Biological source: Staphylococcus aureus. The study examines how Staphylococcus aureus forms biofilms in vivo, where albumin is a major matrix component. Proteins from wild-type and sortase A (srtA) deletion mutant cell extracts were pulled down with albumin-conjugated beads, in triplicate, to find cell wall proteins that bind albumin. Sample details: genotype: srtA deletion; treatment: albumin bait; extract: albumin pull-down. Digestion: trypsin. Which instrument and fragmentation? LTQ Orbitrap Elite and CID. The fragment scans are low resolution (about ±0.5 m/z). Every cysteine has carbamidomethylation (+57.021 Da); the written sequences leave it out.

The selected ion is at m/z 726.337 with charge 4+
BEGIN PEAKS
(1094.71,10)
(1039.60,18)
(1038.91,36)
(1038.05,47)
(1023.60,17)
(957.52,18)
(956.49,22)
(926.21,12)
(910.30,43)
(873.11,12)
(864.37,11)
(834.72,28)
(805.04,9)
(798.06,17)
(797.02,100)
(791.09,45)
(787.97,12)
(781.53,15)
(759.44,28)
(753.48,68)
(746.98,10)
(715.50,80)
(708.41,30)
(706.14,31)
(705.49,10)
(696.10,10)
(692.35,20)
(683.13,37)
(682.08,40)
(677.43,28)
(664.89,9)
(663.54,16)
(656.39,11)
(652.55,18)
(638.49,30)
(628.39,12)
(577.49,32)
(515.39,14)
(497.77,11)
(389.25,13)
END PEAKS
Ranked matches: {"CCTKPESE(+14.02)RM(+15.99)PCTEDYLSLILNR": "long shot, 15%", "CCTKPE(+14.02)SERM(+15.99)PCTEDYLSLILNR": "long shot, 10%", "CCTKPESERM(+15.99)PCTE(+14.02)DYLSLILNR": "long shot, 5%"}
Observed mass: 2901.319 Da
Fragment matches for the leading candidate:
ion	m/z
y4	515.39
y5	628.39
y6	715.50
b15^2+	956.49
b16^2+	1038.05
b17^2+	1094.71
b22^3+	910.30
b19^3+ or y13^2+	797.02
b13^2+ or b20^3+	834.72